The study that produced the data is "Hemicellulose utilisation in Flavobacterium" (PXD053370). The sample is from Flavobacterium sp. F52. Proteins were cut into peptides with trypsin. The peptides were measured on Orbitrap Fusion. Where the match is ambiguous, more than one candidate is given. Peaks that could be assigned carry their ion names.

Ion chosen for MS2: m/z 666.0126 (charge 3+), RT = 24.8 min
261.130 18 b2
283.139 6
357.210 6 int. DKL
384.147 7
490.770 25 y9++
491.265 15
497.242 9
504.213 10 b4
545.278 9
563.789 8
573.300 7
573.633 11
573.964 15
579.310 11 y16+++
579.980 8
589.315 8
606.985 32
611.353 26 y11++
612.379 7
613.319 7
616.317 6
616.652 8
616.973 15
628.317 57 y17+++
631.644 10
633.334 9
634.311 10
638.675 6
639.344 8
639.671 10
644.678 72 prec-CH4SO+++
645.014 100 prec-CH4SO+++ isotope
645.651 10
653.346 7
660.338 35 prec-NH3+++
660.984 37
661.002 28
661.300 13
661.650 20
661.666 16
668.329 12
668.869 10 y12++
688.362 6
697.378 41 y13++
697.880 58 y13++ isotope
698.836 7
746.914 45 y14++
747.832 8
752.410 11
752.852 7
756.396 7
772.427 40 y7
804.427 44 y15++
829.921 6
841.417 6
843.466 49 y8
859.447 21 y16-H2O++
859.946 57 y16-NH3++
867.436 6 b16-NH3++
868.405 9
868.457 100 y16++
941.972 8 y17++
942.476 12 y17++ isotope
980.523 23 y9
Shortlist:
* LM[Oxidation]QDVGDKLHAGNIELAR (0.99)
Chemical formula: C84H142N26O28S
Mass error: -2.4 ppm
Intensity explained: 67%
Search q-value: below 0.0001